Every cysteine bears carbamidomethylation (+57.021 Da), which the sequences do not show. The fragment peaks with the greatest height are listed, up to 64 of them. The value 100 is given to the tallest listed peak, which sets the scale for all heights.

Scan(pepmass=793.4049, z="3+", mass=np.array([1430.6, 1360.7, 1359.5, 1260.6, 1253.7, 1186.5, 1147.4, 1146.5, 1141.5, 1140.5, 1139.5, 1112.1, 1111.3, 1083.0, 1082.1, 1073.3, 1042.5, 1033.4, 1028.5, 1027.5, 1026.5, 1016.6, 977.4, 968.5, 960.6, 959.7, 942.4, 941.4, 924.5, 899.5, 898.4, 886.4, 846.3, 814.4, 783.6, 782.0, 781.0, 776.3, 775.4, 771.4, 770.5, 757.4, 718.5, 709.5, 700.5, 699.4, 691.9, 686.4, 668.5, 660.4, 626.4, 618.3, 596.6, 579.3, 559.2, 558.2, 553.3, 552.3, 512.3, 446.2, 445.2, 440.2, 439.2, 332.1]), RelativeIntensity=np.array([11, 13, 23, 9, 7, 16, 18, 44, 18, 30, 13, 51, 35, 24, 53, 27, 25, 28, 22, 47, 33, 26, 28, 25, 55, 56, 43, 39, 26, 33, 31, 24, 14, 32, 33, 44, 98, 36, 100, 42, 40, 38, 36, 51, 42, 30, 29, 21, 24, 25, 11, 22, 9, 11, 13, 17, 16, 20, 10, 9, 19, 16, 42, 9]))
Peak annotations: 332.1 = a3; 699.4 = b6-18; 757.4 = y6; 977.4 = y8; 1033.4 = b19-18(2+); 1042.5 = b19(2+); 1186.5 = b11
Rank 1: FLVLDEADGLLSQGYSDFINR(+6)
Estimated probability: 75%
Runners-up: none of these (25%)
Precursor neutral mass: 2377.193 Da

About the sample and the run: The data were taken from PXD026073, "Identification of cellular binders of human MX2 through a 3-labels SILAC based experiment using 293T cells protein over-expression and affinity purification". Source organism: Homo sapiens. Experimental condition: strain: 293T; material: cell lysate; extract: streptavidin affinity purification. Proteins were subjected to digestion with trypsin. Acquisition was done on LTQ Orbitrap Velos. Fragments were measured at unit resolution, so match them within 0.5 m/z.